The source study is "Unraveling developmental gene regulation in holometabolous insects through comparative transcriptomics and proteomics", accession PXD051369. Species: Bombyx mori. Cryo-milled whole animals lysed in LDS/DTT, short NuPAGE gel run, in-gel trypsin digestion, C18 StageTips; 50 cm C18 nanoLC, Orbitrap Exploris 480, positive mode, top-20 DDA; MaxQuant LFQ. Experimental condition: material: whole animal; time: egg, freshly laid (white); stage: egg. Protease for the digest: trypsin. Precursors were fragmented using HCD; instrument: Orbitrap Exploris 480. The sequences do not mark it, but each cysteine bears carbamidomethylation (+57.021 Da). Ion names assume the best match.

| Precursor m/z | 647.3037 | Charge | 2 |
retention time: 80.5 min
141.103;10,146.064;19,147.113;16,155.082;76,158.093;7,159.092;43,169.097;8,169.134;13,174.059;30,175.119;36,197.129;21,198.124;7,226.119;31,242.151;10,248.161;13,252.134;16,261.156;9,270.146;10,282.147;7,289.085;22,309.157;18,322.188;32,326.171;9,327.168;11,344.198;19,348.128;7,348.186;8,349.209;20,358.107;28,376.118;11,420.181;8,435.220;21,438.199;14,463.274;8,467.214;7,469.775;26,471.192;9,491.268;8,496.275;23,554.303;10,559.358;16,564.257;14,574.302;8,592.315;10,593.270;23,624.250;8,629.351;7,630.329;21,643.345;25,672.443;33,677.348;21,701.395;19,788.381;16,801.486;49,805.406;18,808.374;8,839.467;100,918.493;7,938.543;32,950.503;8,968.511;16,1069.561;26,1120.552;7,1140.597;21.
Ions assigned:
147.113	y1+ +K
261.156	y2+ +N
348.186	y3+ +S
435.220	y4+ +S
677.348	y6+ +LE
805.406	y7+ +Q
918.493	y8+ +L
1120.552	y10+ +DS
174.059	b1+ +[Acetyl]-M
289.085	b2+ +D
376.118	b3+ +S
788.381	y7-NH3+
358.107	b3-H2O+
471.192	b4-H2O+
146.064	a1+
Proposed sequence: [Acetyl]-MDSLQLESSNK - 0.99
Mods: acetylation on the N-terminus; Chemical formula: C52H88N14O22S; Monoisotopic mass: 1292.5918 Da; Intensity explained: 20%; Cleavages seen: 9 of 10; Species: Bombyx mori; Neutral mass: 1292.593 Da; Residues whose order the peaks leave open: L6-E7